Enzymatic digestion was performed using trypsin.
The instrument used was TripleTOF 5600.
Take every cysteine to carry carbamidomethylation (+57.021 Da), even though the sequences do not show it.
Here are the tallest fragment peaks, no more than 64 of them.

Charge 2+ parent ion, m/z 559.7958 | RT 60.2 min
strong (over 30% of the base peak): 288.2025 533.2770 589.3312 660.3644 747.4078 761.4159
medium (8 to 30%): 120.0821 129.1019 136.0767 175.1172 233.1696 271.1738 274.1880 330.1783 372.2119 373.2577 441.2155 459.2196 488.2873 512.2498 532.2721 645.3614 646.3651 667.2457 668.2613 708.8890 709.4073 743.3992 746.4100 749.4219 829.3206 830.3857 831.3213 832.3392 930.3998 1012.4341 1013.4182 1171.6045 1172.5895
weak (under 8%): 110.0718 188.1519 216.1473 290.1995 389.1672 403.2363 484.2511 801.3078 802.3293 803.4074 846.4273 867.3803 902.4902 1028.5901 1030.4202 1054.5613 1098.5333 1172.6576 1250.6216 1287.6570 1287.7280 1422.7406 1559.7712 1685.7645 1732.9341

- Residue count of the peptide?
  10 residues.

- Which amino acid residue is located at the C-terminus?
  R, that is, arginine.

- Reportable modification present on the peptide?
  Yes. Mods: cyclisation to pyroglutamate on the N-terminus.

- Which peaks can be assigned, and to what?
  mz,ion
175.1172,y_1
274.1880,y_2
373.2577,y_3
488.2873,y_4
589.3312,y_5
660.3644,y_6
761.4159,y_7
459.2196,b_4
743.3992,y_7-H2O
372.2119,y_7-H2O 2+
441.2155,b_4-H2O
512.2498,b_5-H2O
330.1783,a_3
389.1672,internal-TATD
120.0821,immonium F

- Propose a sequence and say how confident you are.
  #1 [-17.0265]-QFVTATDVVR: 99%

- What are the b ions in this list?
  b4.

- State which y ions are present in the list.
  y1, y2, y3, y4, y5, y6 and y7.

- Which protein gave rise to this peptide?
  Lymphocyte cytosolic protein 1 (L-plastin) (A0A8C1MGU1), residues 347 to 356; it is shared, with other genes numbering 22.

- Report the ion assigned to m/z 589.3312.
  m/z 589.3312, ion y_5, the last 5 residues (TDVVR), charge 1+.